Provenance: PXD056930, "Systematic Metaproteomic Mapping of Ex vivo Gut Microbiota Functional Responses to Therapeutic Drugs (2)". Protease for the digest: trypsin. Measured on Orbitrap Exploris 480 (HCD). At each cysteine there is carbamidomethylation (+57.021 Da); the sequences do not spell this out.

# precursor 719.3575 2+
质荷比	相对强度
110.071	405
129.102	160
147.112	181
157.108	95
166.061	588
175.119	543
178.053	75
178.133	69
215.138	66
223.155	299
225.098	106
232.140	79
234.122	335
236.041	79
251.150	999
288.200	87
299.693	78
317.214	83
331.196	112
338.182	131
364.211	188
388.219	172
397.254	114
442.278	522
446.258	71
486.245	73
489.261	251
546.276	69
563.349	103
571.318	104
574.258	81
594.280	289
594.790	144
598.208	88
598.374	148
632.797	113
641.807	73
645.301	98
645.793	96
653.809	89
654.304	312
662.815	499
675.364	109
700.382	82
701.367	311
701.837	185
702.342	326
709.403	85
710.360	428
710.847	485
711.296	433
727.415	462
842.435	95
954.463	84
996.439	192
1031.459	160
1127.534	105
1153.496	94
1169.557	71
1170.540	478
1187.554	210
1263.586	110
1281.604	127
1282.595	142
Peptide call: IHSEEDERPIGR
Assignment confidence: 99%
Competing matches: none
Molecular formula: C59H96N20O22; Theoretical neutral mass: 1436.7008 Da; Precursor mass error: -0.2 ppm; Cleavages seen: 10 of 11; Neutral mass: 1436.700 Da
Peak identities:
y1	175.119
y2	232.140
y4	442.278
y5	598.374
y6	727.415
y6(2+)	364.211
y7	842.435
y8(2+)	486.245
y10	1187.554
y10(2+)	594.280
y11(2+)	662.815
b2	251.150
b3	338.182
b6	711.296
b8	996.439
b11	1263.586
y1-H2O	157.108
y6-H2O	709.403
y8-NH3	954.463
y10-H2O	1169.557
y10-NH3	1170.540
y11-H2O(2+)	653.809
y11-NH3(2+)	654.304
b10-H2O(2+)	594.790
a2	223.155
prec-H2O(2+)	710.360
prec-NH3(2+)	710.847
int. HS	225.098
imm H	110.071